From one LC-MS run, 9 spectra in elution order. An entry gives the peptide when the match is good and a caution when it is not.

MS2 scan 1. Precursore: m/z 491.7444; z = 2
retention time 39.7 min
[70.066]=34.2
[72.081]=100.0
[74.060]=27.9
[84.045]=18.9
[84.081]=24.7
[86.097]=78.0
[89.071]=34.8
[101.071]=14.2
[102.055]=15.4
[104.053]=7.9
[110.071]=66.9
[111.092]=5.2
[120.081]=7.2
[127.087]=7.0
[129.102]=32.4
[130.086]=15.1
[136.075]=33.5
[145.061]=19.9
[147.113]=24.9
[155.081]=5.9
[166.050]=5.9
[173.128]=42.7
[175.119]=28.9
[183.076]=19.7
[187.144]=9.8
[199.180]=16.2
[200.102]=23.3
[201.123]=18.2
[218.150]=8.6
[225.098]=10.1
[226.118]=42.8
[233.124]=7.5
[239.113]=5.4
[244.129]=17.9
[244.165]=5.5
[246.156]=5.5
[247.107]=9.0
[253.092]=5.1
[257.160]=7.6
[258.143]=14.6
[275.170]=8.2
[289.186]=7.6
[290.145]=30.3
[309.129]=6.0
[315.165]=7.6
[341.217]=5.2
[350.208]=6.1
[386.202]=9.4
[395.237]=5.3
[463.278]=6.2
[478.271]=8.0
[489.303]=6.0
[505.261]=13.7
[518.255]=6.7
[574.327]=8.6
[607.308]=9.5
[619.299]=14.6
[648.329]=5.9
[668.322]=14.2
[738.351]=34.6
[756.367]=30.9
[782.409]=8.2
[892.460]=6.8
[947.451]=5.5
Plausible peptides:
- (carb)-TVAYTEQK (good)
Peak assignments: {"y1": 147.113, "y2": 275.170, "y4": 505.261, "y5": 668.322, "b1": 145.061, "b2": 244.129, "b3": 315.165, "y1-18": 129.102, "y1-17": 130.086, "y2-18": 257.160, "y2-17": 258.143, "y3-18": 386.202, "b2-18": 226.118, "immonium V": 72.081, "immonium T": 74.060, "immonium E-18": 84.045, "immonium K-17": 84.081, "immonium Q": 101.071, "immonium E": 102.055, "immonium Y": 136.075}

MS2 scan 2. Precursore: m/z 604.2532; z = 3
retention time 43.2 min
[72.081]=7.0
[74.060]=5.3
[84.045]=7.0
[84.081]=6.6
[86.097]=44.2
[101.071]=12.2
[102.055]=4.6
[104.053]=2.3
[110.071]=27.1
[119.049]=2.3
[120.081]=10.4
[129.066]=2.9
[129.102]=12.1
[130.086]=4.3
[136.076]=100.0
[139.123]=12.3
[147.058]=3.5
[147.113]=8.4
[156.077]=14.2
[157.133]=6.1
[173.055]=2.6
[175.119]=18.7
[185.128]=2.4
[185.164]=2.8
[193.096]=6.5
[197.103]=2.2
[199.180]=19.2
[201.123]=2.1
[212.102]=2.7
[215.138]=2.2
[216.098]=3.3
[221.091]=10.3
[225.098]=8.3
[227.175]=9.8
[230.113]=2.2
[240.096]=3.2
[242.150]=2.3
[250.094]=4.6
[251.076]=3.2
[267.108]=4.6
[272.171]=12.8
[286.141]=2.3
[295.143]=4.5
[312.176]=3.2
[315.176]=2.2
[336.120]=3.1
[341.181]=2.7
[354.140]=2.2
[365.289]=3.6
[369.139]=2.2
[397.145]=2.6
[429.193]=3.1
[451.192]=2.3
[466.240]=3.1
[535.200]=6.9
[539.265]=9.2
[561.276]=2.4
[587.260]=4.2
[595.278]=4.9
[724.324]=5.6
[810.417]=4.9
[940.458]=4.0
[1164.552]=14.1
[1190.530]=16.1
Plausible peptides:
- YGDGGSSFQSTTGHC(pam)VH (speculative)
Peak assignments: {"y1": 156.077, "y3": 429.193, "y6": 724.324, "b2": 221.091, "b3": 336.120, "a2": 193.096, "immonium V": 72.081, "immonium T": 74.060, "immonium Q-17": 84.045, "immonium Q": 101.071, "immonium H": 110.071, "immonium F": 120.081, "immonium Y": 136.076}

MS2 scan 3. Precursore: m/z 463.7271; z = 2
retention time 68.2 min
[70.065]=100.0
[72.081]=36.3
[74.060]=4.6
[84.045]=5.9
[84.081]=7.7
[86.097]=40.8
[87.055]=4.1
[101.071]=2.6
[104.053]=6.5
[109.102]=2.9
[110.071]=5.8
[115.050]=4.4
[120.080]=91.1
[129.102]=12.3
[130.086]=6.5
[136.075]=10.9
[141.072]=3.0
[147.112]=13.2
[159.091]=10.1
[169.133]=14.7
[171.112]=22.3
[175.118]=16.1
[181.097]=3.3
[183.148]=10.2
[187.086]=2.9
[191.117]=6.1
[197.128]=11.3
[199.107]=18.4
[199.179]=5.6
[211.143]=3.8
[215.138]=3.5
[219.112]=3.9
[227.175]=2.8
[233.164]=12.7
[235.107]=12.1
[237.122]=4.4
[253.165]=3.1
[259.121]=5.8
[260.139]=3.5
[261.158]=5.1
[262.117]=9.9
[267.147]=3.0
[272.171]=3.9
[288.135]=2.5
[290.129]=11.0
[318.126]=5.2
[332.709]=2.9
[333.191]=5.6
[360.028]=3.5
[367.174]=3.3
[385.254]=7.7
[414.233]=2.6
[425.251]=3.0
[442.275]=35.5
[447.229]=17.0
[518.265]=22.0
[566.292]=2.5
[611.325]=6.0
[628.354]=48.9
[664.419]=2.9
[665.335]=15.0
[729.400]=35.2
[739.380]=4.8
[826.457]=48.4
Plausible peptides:
- (carb)-AFFAGSQR (fair)
Peak assignments: {"y1": 175.118, "y4": 447.229, "y5": 518.265, "y6": 665.335, "b1": 115.050, "b2": 262.117, "a1": 87.055, "immonium Q-17": 84.045, "immonium Q": 101.071, "immonium F": 120.080}

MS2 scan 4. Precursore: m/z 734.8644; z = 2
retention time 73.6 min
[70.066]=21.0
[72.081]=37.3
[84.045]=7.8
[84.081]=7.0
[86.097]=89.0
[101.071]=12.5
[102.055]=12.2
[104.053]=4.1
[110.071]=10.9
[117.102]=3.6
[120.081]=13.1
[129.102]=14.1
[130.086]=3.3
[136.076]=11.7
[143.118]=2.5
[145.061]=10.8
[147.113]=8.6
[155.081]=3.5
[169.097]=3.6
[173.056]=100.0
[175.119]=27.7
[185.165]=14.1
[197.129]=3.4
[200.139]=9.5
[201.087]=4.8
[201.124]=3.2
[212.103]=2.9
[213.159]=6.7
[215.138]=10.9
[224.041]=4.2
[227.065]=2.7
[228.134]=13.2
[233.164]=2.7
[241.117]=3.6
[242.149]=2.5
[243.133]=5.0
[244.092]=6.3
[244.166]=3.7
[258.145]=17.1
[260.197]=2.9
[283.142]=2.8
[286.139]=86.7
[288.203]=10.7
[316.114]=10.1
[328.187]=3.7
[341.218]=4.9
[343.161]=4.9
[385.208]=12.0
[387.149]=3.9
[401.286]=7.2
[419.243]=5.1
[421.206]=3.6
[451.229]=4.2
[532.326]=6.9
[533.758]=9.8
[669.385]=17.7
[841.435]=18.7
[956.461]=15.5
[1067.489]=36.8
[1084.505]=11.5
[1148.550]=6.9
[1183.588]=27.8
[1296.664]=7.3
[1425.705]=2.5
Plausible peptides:
- (carb)-EIVQDGDHMIIR (good)
Peak assignments: {"y1": 175.119, "y2": 288.203, "y3": 401.286, "y4": 532.326, "y5": 669.385, "y7": 841.435, "y8": 956.461, "y10": 1183.588, "y11": 1296.664, "b1": 173.056, "b2": 286.139, "b3": 385.208, "y9-17": 1067.489, "y9-18(2+)": 533.758, "a1": 145.061, "a2": 258.145, "int(IV-28)": 185.165, "int(VQ-28)": 200.139, "int(IV)": 213.159, "int(VQ)": 228.134, "int(QD)": 244.092, "int(IVQ)": 341.218, "int(VQD)": 343.161, "immonium V": 72.081, "immonium E-18": 84.045, "immonium L/I": 86.097, "immonium Q": 101.071, "immonium E": 102.055, "immonium M": 104.053, "immonium H": 110.071}

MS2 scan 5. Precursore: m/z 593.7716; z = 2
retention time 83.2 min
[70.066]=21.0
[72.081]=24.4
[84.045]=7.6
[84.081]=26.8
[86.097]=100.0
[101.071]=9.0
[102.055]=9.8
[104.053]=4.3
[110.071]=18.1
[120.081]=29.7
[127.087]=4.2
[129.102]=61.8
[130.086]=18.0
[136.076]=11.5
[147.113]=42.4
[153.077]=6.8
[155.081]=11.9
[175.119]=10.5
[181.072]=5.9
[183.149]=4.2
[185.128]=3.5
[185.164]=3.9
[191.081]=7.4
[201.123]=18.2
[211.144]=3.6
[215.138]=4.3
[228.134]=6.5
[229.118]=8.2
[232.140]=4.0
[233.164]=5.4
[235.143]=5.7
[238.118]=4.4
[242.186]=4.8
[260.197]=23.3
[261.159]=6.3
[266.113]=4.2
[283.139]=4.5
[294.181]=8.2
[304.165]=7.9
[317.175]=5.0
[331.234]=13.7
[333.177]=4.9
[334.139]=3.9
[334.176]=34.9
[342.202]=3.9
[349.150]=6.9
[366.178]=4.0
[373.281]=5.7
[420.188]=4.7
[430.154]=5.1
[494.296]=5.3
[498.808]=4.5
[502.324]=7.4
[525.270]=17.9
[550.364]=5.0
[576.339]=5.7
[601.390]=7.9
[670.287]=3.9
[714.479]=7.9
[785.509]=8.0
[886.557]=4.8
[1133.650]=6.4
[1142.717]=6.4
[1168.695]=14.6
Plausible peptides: unknown

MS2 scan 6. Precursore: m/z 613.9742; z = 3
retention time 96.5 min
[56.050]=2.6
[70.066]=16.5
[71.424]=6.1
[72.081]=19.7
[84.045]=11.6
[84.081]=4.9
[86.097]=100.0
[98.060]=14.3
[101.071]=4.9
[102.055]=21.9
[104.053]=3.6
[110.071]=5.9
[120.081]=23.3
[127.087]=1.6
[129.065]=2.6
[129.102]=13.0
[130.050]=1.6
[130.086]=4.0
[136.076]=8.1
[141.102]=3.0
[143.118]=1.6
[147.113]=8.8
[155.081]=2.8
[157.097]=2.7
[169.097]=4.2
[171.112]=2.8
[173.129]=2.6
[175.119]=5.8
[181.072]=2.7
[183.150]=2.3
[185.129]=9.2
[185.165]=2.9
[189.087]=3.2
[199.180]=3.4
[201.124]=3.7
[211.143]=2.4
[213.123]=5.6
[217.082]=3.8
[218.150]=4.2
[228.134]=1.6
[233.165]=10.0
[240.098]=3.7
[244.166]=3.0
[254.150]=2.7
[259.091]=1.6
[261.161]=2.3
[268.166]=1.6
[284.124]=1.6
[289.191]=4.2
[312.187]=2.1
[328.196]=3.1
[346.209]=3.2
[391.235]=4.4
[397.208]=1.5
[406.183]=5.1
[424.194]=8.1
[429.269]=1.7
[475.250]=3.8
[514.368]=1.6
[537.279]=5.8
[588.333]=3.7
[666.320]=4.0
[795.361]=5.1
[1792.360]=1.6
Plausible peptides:
- (carb)-HATALEELSEQLEQAK (good)
Peak assignments: {"y1": 147.113, "y2": 218.150, "y3": 346.209, "y4": 475.250, "y5": 588.333, "b1": 181.072, "b4": 424.194, "b5": 537.279, "b6": 666.320, "b7": 795.361, "y1-18": 129.102, "y1-17": 130.086, "y2-17": 201.124, "y3-18": 328.196, "b4-18": 406.183, "immonium E-18": 84.045, "immonium K-17": 84.081, "immonium L/I": 86.097, "immonium Q": 101.071, "immonium E": 102.055, "immonium H": 110.071}

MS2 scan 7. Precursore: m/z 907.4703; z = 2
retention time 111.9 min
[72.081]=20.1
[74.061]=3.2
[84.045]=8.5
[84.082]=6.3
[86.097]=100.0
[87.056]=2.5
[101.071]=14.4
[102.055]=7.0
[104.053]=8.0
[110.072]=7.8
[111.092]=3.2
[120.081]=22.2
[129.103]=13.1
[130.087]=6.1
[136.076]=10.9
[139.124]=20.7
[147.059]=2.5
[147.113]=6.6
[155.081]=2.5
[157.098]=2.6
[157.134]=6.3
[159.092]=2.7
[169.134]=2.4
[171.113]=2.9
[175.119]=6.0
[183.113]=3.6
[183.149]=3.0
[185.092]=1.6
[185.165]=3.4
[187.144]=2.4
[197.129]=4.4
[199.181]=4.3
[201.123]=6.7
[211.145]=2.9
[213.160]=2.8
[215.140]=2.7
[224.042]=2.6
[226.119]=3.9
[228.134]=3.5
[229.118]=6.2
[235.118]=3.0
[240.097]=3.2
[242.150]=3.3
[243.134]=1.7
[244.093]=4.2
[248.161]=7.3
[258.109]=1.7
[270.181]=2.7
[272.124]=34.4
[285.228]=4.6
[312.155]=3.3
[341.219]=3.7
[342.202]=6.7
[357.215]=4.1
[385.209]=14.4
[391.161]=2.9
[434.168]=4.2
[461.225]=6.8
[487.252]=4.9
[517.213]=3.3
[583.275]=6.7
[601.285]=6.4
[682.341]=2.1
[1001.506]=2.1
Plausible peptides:
- (carb)-DLLDTVLPHLYNETK (tentative)
Peak assignments: {"y1": 147.113, "y2": 248.161, "y8": 1001.506, "b2": 272.124, "b3": 385.209, "b5": 601.285, "y1-18": 129.103, "y1-17": 130.087, "b5-18": 583.275, "b6-18": 682.341, "a3": 357.215, "int(TV-18)": 183.113, "int(LP-28)": 183.149, "int(VL-28)": 185.165, "int(TV)": 201.123, "int(LP)": 211.145, "int(VL)": 213.160, "int(LD)": 229.118, "int(PH)": 235.118, "int(NE)": 244.093, "int(LLD)": 342.202, "immonium V": 72.081, "immonium T": 74.061, "immonium E-18": 84.045, "immonium K-17": 84.082, "immonium L/I": 86.097, "immonium N": 87.056, "immonium E": 102.055, "immonium H": 110.072, "immonium Y": 136.076}

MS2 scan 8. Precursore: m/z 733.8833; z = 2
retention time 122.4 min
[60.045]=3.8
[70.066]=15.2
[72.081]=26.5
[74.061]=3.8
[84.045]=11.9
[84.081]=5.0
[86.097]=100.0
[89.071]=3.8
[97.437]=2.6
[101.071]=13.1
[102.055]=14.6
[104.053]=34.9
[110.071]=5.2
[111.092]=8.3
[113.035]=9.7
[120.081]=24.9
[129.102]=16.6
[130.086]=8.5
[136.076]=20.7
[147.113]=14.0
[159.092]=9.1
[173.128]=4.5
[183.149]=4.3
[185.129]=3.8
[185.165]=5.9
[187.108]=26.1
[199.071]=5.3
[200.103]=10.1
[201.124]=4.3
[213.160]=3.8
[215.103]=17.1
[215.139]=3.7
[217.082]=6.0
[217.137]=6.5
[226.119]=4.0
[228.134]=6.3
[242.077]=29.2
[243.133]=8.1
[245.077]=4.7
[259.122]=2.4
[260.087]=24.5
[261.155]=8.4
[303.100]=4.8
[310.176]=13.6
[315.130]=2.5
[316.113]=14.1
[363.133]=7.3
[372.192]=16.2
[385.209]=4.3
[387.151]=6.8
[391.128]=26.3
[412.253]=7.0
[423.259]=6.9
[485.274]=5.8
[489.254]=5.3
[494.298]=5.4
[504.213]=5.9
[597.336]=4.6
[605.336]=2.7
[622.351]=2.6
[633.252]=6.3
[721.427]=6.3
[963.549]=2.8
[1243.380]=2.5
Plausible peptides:
- (carb)-SEMLEIVQAIYK (good)
Peak assignments: {"y1": 147.113, "y2": 310.176, "y3": 423.259, "y4": 494.298, "y5": 622.351, "y6": 721.427, "y8": 963.549, "b2": 260.087, "b3": 391.128, "b4": 504.213, "b5": 633.252, "y1-18": 129.102, "y1-17": 130.086, "b2-18": 242.077, "a3": 363.133, "int(AI)": 185.129, "int(IV-28)": 185.165, "int(QA)": 200.103, "int(IV)": 213.160, "int(LE-28)": 215.139, "int(VQ)": 228.134, "int(LE)": 243.133, "int(IVQA)": 412.253, "immonium S": 60.045, "immonium V": 72.081, "immonium E-18": 84.045, "immonium K-17": 84.081, "immonium L/I": 86.097, "immonium Q": 101.071, "immonium E": 102.055, "immonium M": 104.053, "immonium Y": 136.076}

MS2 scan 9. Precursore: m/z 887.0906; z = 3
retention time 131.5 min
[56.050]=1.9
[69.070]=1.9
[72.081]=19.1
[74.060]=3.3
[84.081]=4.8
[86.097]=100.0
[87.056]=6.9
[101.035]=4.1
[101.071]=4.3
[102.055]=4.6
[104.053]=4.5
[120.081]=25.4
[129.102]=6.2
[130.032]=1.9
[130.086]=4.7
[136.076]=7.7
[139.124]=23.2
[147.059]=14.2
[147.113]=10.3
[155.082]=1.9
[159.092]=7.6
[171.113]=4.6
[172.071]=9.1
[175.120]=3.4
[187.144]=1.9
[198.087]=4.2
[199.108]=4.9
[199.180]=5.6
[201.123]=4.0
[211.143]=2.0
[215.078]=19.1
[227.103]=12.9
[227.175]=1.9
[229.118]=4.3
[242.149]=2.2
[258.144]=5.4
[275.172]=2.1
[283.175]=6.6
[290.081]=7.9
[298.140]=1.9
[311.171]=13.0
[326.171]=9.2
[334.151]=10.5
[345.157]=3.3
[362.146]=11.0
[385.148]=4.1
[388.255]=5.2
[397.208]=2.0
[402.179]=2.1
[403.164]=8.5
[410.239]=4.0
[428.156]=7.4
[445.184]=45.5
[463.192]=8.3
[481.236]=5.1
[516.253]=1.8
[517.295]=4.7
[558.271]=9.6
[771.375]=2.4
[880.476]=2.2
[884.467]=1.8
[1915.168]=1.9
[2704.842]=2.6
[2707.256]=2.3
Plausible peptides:
- (carb)-GNFTLPEVAEC(pam)FDEITYVELQK (tentative)
Peak assignments: {"y1": 147.113, "y1(2+)": 74.060, "y2": 275.172, "y3": 388.255, "y4": 517.295, "y7": 880.476, "b1": 101.035, "b2": 215.078, "b3": 362.146, "b4": 463.192, "y1-18": 129.102, "y1-17": 130.086, "y2-17": 258.144, "b4-18": 445.184, "b5-18": 558.271, "a3": 334.151, "int(VA)": 171.113, "int(PE-28)": 199.108, "int(EV-28)": 201.123, "int(LP)": 211.143, "int(PE)": 227.103, "int(EV)": 229.118, "int(LQ)": 242.149, "int(PEV)": 326.171, "int(PEVA)": 397.208, "immonium V": 72.081, "immonium K-17": 84.081, "immonium L/I": 86.097, "immonium N": 87.056, "immonium Q": 101.071, "immonium E": 102.055, "immonium F": 120.081, "immonium Y": 136.076}

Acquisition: Material from Homo sapiens was analysed. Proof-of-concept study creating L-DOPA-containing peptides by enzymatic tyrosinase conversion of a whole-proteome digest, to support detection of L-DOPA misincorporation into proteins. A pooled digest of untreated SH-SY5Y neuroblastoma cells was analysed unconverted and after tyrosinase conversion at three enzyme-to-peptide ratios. Recorded for this sample: strain: SH-SY5Y; material: cell lysate tryptic digest (pooled, untreated cells); treatment: none (unconverted control digest); dose: none. Protein cleavage by trypsin. MS instrument: Q Exactive.